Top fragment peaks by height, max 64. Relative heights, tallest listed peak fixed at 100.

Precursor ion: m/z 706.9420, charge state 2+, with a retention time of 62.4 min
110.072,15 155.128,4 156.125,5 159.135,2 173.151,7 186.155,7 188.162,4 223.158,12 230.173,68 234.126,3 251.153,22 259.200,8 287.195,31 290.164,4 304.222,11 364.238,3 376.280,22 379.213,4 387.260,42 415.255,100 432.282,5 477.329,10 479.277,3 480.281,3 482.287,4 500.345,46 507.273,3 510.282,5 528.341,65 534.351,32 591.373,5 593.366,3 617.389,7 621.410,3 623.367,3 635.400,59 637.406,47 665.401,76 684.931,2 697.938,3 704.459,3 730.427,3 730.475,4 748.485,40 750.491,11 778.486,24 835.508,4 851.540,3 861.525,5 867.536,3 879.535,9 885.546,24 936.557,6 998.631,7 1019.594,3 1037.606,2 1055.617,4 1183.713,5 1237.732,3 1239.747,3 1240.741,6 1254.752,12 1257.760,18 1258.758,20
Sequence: [TMT6plex]-GQLHLTGTK[TMT6plex] (high, 99%)
Modifications: a TMT 6/10/11-plex tag on the N-terminus and a TMT 6/10/11-plex tag on K9
Elemental formula: C57[13C]8H111N15[15N]2O17
Calculated monoisotopic mass: 1411.8553 Da
Precursor mass error: +10.0 ppm
Backbone bonds with an ion: 8 of 8
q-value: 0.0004
Taxon: Desulfitobacterium hafniense
Residues the ladder does not order: none
Interpreted peaks:
110.072,H immonium
223.158,internal LH-CO
230.173,whole tag
251.153,internal LH
259.200,a1
287.195,b1
364.238,internal LHL
376.280,y1
379.213,internal QLH
387.260,a2
415.255,b2
477.329,y2
500.345,a3
528.341,b3
534.351,y3
617.389,y4-H2O
635.400,y4
637.406,a4
665.401,b4
697.938,precursor-H2O++
730.475,y5-H2O
748.485,y5
750.491,a5
778.486,b5
851.540,a6
861.525,b6-H2O
867.536,y6-H2O
879.535,b6
885.546,y6
936.557,b7
998.631,y7
1019.594,b8-H2O
1037.606,b8

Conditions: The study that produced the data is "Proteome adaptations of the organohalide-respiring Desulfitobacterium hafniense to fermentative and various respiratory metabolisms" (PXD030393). Source organism: Desulfitobacterium hafniense DCB-2. Sample details: strain: DCB-2; material: cells; extract: OFF-Gel peptide fraction; fraction: 12. Digestion protease: trypsin. The measurements used Orbitrap Fusion Lumos as the mass spectrometer and HCD for fragmentation.